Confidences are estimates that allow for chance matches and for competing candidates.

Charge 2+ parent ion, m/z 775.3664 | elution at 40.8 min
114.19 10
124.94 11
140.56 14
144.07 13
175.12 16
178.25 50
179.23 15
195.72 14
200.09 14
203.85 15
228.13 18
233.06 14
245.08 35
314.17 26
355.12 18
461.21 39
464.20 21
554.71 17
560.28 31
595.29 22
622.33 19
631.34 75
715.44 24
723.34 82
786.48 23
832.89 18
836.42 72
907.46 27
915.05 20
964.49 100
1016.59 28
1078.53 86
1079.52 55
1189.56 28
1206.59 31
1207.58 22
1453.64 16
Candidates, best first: {"EDVQNGAIYVNGDR": "very high, 99%"}
Modified residues: none
Formula: C64H100N20O25
Calculated monoisotopic mass: 1548.7168 Da
Backbone bonds with an ion: 10 of 13
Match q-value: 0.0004
From protein: Tyrosine--tRNA ligase (tyrS, Q97NE3)
Residues: 372-385
Measured neutral mass: 1548.718 Da
Residues whose order the peaks leave open: E1-D2, N11-D13
Peak labels: 175.12 -> y_1, 228.13 -> VQ internal, 245.08 -> b_2, 461.21 -> y_4, 560.28 -> y_5, 595.29 -> y_11-NH3^2, 723.34 -> y_6, 836.42 -> y_7, 907.46 -> y_8, 964.49 -> y_9, 1078.53 -> y_10, 1189.56 -> y_11-NH3, 1206.59 -> y_11

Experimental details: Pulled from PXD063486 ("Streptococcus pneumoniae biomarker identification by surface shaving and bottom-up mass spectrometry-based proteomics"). The biological material was derived from Streptococcus pneumoniae. Recorded for this sample: strain: CCUG 17113; material: intact cells (surface-shaved peptides); medium: Columbia agar with 5% horse blood; time: 18 h (stationary phase); extract: trypsin surface shaving; method: Orbitrap Fusion Lumos, DDA. The enzyme used for digestion was trypsin.